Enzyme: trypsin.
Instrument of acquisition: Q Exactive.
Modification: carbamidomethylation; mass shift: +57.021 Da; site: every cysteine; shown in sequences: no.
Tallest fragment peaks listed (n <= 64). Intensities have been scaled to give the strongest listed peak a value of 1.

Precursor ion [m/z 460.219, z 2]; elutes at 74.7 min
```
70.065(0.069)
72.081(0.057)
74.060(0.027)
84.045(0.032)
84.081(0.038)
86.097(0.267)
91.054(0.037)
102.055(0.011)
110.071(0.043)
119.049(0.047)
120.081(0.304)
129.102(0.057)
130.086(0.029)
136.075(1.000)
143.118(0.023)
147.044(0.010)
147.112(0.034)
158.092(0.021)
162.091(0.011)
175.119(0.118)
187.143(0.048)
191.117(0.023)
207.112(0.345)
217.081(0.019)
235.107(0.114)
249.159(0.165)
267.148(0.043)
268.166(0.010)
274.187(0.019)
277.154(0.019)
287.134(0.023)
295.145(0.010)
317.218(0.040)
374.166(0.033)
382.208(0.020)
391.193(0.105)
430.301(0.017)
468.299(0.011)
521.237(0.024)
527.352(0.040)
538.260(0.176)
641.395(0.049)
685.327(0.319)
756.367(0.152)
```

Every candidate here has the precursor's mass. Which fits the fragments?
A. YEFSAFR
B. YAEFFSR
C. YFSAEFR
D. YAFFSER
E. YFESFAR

D

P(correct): 0.99
Explained peaks:
  84.045 imm. E-H2O
  102.055 imm. E
  120.081 imm. F
  136.075 imm. Y
  158.092 y1-NH3
  175.119 y1
  207.112 a2
  217.081 internal SE
  235.107 b2
  267.148 internal FF-CO
  287.134 y2-NH3
  295.145 internal FF
  374.166 y3-NH3
  391.193 y3
  521.237 y4-NH3
  538.260 y4
  685.327 y5
  756.367 y6